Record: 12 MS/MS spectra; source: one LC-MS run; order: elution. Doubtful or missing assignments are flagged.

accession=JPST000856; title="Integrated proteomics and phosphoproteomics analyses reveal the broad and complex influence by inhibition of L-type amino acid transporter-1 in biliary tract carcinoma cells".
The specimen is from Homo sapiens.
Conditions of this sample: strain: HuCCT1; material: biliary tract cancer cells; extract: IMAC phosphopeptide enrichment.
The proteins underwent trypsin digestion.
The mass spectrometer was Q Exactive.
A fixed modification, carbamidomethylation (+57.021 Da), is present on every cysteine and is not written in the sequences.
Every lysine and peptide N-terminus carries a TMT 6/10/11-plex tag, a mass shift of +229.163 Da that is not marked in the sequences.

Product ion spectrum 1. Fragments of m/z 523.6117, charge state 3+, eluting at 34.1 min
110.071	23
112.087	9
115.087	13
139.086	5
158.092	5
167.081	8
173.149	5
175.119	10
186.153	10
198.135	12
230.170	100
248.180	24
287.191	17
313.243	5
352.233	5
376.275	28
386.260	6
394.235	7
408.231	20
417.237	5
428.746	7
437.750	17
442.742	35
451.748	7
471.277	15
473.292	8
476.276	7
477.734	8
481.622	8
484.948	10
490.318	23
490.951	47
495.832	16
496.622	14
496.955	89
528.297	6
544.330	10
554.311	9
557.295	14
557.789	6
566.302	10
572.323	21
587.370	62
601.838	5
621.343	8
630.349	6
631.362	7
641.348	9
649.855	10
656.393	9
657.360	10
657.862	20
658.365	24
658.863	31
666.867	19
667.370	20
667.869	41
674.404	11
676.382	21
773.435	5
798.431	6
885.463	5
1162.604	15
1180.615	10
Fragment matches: 112.087: imm. R-17; 230.170: tag ion; 287.191: b1; 376.275: y1; 408.231: b6^2; 442.742: b7-98^2; 471.277: b3; 473.292: y2-17; 490.318: y2; 490.951: parent-98^3; 544.330: a4; 554.311: b4-18; 572.323: b4; 587.370: y3; 641.348: b5-18; 656.393: y4-98; 798.431: b6-17
Call: GPSTSRS(ph)PNK - 95%

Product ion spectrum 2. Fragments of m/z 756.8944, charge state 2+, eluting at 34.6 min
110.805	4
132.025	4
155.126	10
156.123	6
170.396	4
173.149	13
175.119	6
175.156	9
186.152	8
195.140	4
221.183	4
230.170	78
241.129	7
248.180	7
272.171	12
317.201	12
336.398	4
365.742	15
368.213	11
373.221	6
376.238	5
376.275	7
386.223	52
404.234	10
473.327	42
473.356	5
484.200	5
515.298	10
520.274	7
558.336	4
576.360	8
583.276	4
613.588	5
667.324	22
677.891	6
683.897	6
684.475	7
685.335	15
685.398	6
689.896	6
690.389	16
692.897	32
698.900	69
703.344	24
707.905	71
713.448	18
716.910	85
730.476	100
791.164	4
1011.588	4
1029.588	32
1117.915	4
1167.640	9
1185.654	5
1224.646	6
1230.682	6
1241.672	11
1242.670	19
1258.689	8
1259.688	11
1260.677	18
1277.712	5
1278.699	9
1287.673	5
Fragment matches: 230.170: tag ion; 317.201: b1; 365.742: y4^2; 376.275: y1; 386.223: b2-98; 473.327: y2; 484.200: b2; 515.298: y7^2; 520.274: b8-98^2; 685.335: b5-98; 707.905: parent-98^2; 713.448: y4-17; 730.476: y4; 1029.588: y7
Call: SS(ph)PSDTRPK - 99%

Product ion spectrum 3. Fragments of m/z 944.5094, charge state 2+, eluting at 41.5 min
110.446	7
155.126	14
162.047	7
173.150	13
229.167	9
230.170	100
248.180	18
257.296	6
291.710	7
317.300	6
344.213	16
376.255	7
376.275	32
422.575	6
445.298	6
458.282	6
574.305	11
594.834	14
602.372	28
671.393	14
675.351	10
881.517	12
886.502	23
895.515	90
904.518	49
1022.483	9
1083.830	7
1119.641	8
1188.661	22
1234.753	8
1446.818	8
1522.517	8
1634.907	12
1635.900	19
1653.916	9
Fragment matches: 230.170: tag ion; 344.213: b1; 376.275: y1; 445.298: SK internal; 574.305: b3; 594.834: b7-98^2; 602.372: y3; 671.393: y4-98; 675.351: b4; 895.515: parent-98^2; 1119.641: b6; 1188.661: b7-98; 1446.818: y9-98
Call: NTETSKS(ph)PEK - 99%

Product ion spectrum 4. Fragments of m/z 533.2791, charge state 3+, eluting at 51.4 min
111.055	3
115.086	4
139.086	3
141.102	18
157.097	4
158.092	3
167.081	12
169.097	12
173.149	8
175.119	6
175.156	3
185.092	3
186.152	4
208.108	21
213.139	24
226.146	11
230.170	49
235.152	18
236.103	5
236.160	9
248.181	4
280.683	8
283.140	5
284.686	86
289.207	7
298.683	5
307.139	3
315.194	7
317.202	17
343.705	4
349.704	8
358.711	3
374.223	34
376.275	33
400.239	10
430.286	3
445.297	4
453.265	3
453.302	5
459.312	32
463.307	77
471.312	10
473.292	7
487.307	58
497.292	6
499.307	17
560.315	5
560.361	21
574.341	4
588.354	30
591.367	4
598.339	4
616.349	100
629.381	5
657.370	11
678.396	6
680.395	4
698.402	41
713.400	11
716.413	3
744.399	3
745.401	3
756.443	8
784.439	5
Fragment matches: 141.102: PA-28 internal; 157.097: PS-28 internal; 167.081: PS-18 internal; 169.097: PA internal; 185.092: PS internal; 230.170: tag ion; 280.683: y3^2; 289.207: a1; 315.194: y4-98^2; 317.202: b1; 358.711: y5-98^2; 374.223: b2; 376.275: y1; 445.297: y2-18; 459.312: a3; 463.307: y2; 487.307: b3; 560.361: y3; 588.354: a4; 598.339: b4-18; 616.349: b4; 629.381: y4-98; 713.400: b5; 716.413: y5-98; 756.443: a6; 784.439: b6
Call: SGLEPASS(ph)PSK - 98%

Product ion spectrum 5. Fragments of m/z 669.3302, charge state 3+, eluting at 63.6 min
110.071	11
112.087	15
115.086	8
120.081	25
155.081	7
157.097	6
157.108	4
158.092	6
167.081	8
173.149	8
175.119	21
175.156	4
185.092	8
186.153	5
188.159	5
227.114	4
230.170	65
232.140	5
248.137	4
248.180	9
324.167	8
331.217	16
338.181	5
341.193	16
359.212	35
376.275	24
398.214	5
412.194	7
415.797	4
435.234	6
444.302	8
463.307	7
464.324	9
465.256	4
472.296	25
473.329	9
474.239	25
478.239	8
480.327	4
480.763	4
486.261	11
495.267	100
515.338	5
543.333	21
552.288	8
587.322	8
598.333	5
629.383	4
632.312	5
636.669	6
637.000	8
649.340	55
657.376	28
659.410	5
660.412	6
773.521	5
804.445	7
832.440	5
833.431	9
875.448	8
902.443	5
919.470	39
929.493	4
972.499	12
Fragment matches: 112.087: imm. R-17; 120.081: imm. F; 155.081: PG internal; 157.097: PS-28 internal; 157.108: y1-18; 158.092: y1-17; 167.081: PS-18 internal; 175.119: y1; 185.092: PS internal; 230.170: tag ion; 232.140: y2; 248.137: y5-98^2; 331.217: a1; 341.193: PSR internal; 359.212: b1; 398.214: y4-98; 444.302: a2; 472.296: b2; 495.267: y5-98; 515.338: a3; 543.333: b3; 552.288: y6-98; 629.383: a4; 636.669: parent-98^3; 637.000: parent-98^3 iso1; 649.340: y7-98; 657.376: b4; 804.445: b5; 902.443: b6-17; 919.470: b6
Call: ELANFDPSRPGPPS(ph)GR - 95%

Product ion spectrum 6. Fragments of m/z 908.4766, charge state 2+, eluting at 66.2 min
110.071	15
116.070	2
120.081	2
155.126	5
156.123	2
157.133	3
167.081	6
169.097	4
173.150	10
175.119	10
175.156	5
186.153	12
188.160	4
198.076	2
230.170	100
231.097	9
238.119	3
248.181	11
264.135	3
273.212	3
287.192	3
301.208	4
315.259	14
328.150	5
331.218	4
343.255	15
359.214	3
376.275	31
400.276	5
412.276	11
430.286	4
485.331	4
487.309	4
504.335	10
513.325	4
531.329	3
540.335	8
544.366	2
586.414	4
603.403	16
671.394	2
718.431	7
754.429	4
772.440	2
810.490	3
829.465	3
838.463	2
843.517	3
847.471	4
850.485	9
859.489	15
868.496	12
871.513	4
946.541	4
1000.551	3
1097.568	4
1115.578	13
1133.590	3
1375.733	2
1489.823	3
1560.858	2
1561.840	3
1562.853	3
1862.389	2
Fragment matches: 230.170: tag ion; 315.259: a1; 343.255: b1; 376.275: y1; 412.276: b2-18; 430.286: b2; 487.309: y2-17; 504.335: y2; 513.325: b3-18; 531.329: b3; 603.403: y3; 671.394: b5-98; 718.431: y4; 772.440: b6-98; 829.465: y5-18; 847.471: y5; 859.489: parent-98^2; 871.513: b7-98; 946.541: y6; 1000.551: b8-98; 1115.578: b9-98; 1375.733: y11-98
Call: LSTGT(ph)TVEDVQK - 60% / LSTGTT(ph)VEDVQK - 30% / LST(ph)GTTVEDVQK - 5%

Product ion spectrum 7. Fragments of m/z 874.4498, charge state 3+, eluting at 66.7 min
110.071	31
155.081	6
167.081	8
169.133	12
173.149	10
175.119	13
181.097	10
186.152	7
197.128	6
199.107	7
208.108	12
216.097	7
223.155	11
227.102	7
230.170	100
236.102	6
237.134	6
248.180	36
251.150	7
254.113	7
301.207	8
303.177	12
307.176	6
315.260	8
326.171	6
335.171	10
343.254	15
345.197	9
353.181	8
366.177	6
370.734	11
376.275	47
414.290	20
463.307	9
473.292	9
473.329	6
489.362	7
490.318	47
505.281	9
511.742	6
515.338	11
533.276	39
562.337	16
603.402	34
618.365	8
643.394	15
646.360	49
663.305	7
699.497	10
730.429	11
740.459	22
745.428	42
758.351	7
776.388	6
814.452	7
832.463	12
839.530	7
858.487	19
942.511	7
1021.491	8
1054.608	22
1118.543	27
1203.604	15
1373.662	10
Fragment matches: 110.071: imm. H; 230.170: tag ion; 326.171: PVE internal; 366.177: EVH internal; 370.734: y4^2; 376.275: y1; 473.292: y2-17; 490.318: y2; 505.281: a3; 533.276: b3; 603.402: y3; 618.365: a4; 646.360: b4; 740.459: y4; 745.428: b5; 814.452: b6-18; 832.463: b6; 839.530: y5; 942.511: b7-18; 1203.604: b9
Call: SSELVSQQDSS(ph)PVEVHINK - 75% / SSELVSQQDS(ph)SPVEVHINK - 25%

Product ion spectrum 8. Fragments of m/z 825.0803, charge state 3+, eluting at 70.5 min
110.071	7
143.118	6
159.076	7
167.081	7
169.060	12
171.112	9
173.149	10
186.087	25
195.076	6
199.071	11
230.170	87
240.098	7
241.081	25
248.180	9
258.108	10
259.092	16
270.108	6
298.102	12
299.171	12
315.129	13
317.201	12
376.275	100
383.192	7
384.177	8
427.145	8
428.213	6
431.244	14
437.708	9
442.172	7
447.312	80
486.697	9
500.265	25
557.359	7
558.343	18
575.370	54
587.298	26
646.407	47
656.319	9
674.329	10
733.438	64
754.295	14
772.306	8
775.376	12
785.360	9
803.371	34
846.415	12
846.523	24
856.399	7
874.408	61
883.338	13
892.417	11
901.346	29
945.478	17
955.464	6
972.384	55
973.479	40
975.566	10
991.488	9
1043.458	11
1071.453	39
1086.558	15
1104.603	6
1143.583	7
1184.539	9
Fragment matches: 143.118: AV-28 internal; 159.076: SA internal; 171.112: AV internal; 186.087: GQ internal; 230.170: tag ion; 240.098: QE-18 internal; 241.081: EE-18 internal; 258.108: QE internal; 259.092: EE internal; 299.171: LGQ internal; 315.129: GQE internal; 317.201: b1; 376.275: y1; 428.213: LGQE internal; 431.244: b2; 447.312: y2; 500.265: b3-98; 557.359: y3-18; 558.343: y3-17; 575.370: y3; 587.298: b4-98; 646.407: y4; 674.329: b5-98; 733.438: y5; 754.295: b5-18; 772.306: b5; 803.371: b6-98; 846.523: y6; 874.408: b7-98; 883.338: b6-18; 901.346: b6; 972.384: b7; 973.479: b8-98; 975.566: y7; 1043.458: a8; 1071.453: b8; 1086.558: b9-98; 1104.603: y8; 1143.583: b10-98; 1184.539: b9
Call: SNS(ph)SSEAVLGQEELSAQAK - 90% / SNSS(ph)SEAVLGQEELSAQAK - 5%

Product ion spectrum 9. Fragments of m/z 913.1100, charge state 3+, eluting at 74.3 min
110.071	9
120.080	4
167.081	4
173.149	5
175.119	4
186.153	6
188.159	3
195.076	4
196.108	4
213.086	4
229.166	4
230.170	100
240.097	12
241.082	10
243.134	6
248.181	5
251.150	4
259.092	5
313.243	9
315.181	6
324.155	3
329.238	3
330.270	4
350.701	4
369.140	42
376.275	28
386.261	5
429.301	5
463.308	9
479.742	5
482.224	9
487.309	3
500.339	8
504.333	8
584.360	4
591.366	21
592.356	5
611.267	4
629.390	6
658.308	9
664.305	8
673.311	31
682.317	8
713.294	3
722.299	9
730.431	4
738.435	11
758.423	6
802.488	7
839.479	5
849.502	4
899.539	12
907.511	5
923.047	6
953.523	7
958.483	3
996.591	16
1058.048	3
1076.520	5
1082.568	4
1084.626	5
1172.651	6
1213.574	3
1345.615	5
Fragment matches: 120.080: imm. F; 230.170: tag ion; 315.181: b4-98^2; 350.701: b5-98^2; 376.275: y1; 479.742: b7-98^2; 487.309: y2-17; 504.333: y2; 591.366: y3; 673.311: b11-98^2; 713.294: b11-18^2; 722.299: b11^2; 738.435: y4; 839.479: y5; 953.523: y6; 958.483: b7-98; 1082.568: y7; 1345.615: b11-98
Call: RSSS(ph)AEESGQDVLENTFSQK - 50% / RSS(ph)SAEESGQDVLENTFSQK - 30% / RS(ph)SSAEESGQDVLENTFSQK - 20%

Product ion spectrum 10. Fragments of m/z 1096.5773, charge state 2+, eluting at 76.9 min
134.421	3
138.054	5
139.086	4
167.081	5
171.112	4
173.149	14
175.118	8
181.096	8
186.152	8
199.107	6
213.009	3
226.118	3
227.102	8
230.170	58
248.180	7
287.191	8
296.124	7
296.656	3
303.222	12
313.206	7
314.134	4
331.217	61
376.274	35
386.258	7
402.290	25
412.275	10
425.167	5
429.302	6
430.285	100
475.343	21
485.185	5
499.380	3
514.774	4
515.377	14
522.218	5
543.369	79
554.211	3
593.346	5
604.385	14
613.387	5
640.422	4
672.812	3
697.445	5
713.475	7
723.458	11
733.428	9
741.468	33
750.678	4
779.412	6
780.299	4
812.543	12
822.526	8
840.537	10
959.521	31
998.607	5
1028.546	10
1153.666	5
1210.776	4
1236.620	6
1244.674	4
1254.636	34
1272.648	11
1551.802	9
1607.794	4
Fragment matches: 171.112: PT-28 internal; 181.096: PT-18 internal; 199.107: PT internal; 227.102: PE internal; 230.170: tag ion; 303.222: a1; 331.217: b1; 376.274: y1; 402.290: a2; 412.275: b2-18; 430.285: b2; 475.343: y2; 485.185: PEEE internal; 514.774: y7-98^2; 515.377: a3; 543.369: b3; 604.385: y3; 640.422: b4; 713.475: a5; 723.458: b5-18; 733.428: y4; 741.468: b5; 812.543: a6; 822.526: b6-18; 840.537: b6; 959.521: y6; 1028.546: y7-98; 1254.636: y9-98; 1551.802: y12-98
Call: TVLPTVPES(ph)PEEEVK - 99%

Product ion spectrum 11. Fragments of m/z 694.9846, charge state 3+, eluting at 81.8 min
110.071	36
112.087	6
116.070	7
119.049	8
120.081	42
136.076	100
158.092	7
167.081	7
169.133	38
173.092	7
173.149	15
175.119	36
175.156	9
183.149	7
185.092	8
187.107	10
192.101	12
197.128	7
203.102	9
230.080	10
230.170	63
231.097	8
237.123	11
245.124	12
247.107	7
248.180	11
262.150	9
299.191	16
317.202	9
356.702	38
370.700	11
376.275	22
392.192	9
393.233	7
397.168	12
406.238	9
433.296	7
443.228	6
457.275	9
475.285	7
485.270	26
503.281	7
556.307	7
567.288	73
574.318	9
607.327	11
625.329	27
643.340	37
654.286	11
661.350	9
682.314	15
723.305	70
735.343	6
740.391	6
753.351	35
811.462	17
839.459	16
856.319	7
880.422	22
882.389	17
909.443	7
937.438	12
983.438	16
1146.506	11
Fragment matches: 112.087: imm. R-17; 120.081: imm. F; 136.076: imm. Y; 158.092: y1-17; 169.133: PV-28 internal; 175.119: y1; 197.128: PV internal; 203.102: TE-28 internal; 230.170: tag ion; 231.097: TE internal; 245.124: y2-17; 262.150: y2; 317.202: b1; 392.192: y3-17; 475.285: a2; 485.270: b2-18; 503.281: b2; 556.307: b3-18; 567.288: y5; 574.318: b3; 643.340: b4-98; 682.314: y6; 723.305: b4-18; 735.343: y7-18; 740.391: b5-98; 753.351: y7; 839.459: b6-98; 882.389: y8; 909.443: a6; 937.438: b6; 983.438: y9; 1146.506: y10
Call: SWAS(ph)PVYTEADGTFSR - 70% / S(ph)WASPVYTEADGTFSR - 25%

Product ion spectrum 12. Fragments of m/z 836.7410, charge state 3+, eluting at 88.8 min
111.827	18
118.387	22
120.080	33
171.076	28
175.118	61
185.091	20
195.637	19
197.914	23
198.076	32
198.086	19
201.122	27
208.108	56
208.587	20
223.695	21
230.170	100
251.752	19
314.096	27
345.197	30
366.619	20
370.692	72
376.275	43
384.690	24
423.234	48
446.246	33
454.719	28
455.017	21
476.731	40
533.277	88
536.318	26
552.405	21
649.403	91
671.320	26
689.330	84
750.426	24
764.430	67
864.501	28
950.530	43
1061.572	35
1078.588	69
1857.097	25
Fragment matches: 120.080: imm. F; 175.118: y1; 201.122: TV internal; 230.170: tag ion; 345.197: b1; 423.234: y3; 446.246: b2; 533.277: b3; 536.318: y4; 649.403: y5; 689.330: b5-98; 764.430: y6; 950.530: y8; 1078.588: y9
Call: DTSSS(ph)PTTGSTVQSVDLIFTR - 60% / DTSS(ph)SPTTGSTVQSVDLIFTR - 30%